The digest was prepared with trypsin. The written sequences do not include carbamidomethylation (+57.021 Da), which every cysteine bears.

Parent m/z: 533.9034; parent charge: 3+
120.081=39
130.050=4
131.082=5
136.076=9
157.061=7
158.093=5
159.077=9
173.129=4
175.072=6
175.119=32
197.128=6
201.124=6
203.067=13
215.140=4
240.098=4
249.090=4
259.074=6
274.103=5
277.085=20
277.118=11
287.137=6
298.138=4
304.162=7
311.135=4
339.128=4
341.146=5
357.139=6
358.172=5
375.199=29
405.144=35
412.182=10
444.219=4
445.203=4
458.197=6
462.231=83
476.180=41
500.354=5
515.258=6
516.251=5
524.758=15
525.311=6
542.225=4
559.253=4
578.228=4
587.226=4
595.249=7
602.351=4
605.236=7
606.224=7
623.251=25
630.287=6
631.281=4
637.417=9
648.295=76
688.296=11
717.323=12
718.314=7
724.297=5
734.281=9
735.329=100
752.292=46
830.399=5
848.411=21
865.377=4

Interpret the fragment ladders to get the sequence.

A neutral mass of 1598.688 Da follows from the precursor at m/z 533.9034 with charge 3+.

y series | from C-terminus | start H2O + H+ (19.018):
y1 175.119: +156.101 = R
y2 304.162: +129.043 = E
y3 375.199: +71.037 = A
y4 462.231: +87.032 = S
y(n) 648.295: +186.064 = a gap, perhaps W, or A + D, or E + G
y(n) 735.329: +87.034 = S
y(n) 848.411: +113.082 = L/I
End of the y ladder to MH+: 751.28 = a stretch that the mass alone does not identify

b series, read from the N-terminus, beginning at a proton (1.007):
b2 277.085: +276.078 = a gap, perhaps E + M(+15.99)
b3 405.144: +128.059 = Q
b4 476.180: +71.036 = A
b5 623.251: +147.071 = F
b6 752.292: +129.041 = E
b7 865.377: +113.085 = L/I

Putting the steps together: {276.078}QAFELS{186.064}SAER. This is not a full sequence. Any L could be I.

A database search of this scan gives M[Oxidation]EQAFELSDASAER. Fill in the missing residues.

M[Oxidation]E weighs 276.078, for the gap of 276.078.
DA weighs 186.064, for the gap of 186.064.
Whole peptide: calculated 1598.688 Da, measured 1598.688.

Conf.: 99%
Marked peaks: 120.081 [immonium F]; 131.082 [int. AS-28]; 158.093 [y1-17]; 159.077 [int. AS]; 173.129 [int. LS-28]; 175.072 [int. SD-28]; 175.119 [y1]; 201.124 [int. LS]; 203.067 [int. SD]; 249.090 [a2]; 259.074 [b2-18]; 274.103 [int. SDA]; 277.085 [b2]; 277.118 [int. FE]; 287.137 [y2-17]; 304.162 [y2]; 341.146 [b3-64]; 358.172 [y3-17]; 375.199 [y3]; 405.144 [b3]; 412.182 [b4-64]; 444.219 [y4-18]; 445.203 [y4-17]; 462.231 [y4]; 476.180 [b4]; 515.258 [y5-18]; 559.253 [b5-64]; 605.236 [b5-18]; 606.224 [b5-17]; 623.251 [b5]; 630.287 [y6-18]; 648.295 [y6]; 688.296 [b6-64]; 717.323 [y7-18]; 724.297 [a6]; 734.281 [b6-18]; 735.329 [y7]; 752.292 [b6]; 830.399 [y8-18]; 848.411 [y8]; 865.377 [b7]